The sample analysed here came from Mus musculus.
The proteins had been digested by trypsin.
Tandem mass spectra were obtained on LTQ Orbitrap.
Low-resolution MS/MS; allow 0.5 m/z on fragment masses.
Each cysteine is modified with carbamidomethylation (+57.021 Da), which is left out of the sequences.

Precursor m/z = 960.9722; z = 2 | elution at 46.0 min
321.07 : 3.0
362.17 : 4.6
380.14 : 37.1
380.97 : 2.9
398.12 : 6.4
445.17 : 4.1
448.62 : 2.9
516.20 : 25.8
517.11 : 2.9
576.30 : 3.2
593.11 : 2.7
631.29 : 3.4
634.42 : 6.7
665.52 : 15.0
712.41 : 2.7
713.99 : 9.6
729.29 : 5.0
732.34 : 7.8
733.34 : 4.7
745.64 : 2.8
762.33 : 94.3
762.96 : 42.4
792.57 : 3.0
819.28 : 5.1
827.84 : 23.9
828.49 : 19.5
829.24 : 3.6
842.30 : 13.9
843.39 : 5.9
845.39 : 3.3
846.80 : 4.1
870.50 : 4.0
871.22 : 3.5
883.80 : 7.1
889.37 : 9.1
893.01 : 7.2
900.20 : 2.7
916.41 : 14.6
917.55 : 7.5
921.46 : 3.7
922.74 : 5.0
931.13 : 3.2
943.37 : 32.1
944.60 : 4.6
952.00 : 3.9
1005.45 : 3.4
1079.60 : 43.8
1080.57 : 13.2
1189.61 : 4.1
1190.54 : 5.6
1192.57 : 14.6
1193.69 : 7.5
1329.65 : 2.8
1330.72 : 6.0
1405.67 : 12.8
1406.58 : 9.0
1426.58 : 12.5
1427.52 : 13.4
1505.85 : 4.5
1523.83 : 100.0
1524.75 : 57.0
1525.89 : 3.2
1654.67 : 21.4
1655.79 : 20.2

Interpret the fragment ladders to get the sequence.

The precursor at m/z 960.9722 with charge 2+ has a neutral mass of 1919.930 Da.

y-ion series, C-terminus onward, starting at 19.018 (water plus a proton):
y ion 516.20: +497.18 = a gap that this step does not resolve
y ion 631.29: +115.09 = D
y ion 732.34: +101.05 = T
y ion 845.39: +113.05 = L/I
y ion 916.41: +71.02 = A
y ion 1079.60: +163.19 = Y
y ion 1192.57: +112.97 = L/I
y ion 1329.65: +137.08 = H
y ion 1426.58: +96.93 = P
y ion 1523.83: +97.25 = P
y ion 1654.67: +130.84 = M
Beyond the last y ion, up to the whole peptide (MH+): 266.27 = a gap (could be E + H, in either order)

b-ion series, N-terminus onward, starting at 1.007 (a proton):
b ion 729.29: +728.28 = a gap that this step does not resolve
b ion 842.30: +113.01 = L/I
b ion 1005.45: +163.15 = Y
b ion 1189.61: +184.16 = a gap (could be A + L/I, or P + S, in either order)
b ion 1405.67: +216.06 = a gap (could be D + T, or E + S, in either order)
End of the b ladder to MH+ - H2O: 497.26 = a gap that this step does not resolve

These steps get as far as [266.27 Da]MPPHLYALTD[497.18 Da], leaving the gaps open. L stands for leucine or isoleucine, which have the same mass.

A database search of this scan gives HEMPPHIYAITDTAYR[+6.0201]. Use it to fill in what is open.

Gap 266.27 -> HE (266.102)
Gap 497.18 -> TAYR[+6.0201] (497.269)
Total: 1919.930 Da calculated, 1919.930 Da from the precursor.

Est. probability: 0.99
Ion assignments: b3-H2O+ = 380.14, b3-H2O+ M+1 = 380.97, y4+ = 516.20, y4+ M+1 = 517.11, y5+ = 631.29, y11++ = 665.52, y12++ = 713.99, b6+ = 729.29, y6+ = 732.34, y6+ M+1 = 733.34, y13++ = 762.33, y14++ = 827.84, b7+ = 842.30, b7+ M+1 = 843.39, y7+ = 845.39, y8+ = 916.41, y8+ M+1 = 917.55, p-H2O++ = 952.00, b8+ = 1005.45, y9+ = 1079.60, y9+ M+1 = 1080.57, b10+ = 1189.61, y10+ = 1192.57, y10+ M+1 = 1193.69, y11+ = 1329.65, b12+ = 1405.67, b12+ M+1 = 1406.58, y12+ = 1426.58, y12+ M+1 = 1427.52, y13-H2O+ = 1505.85, y13+ = 1523.83, y13+ M+1 = 1524.75, y14+ = 1654.67, y14+ M+1 = 1655.79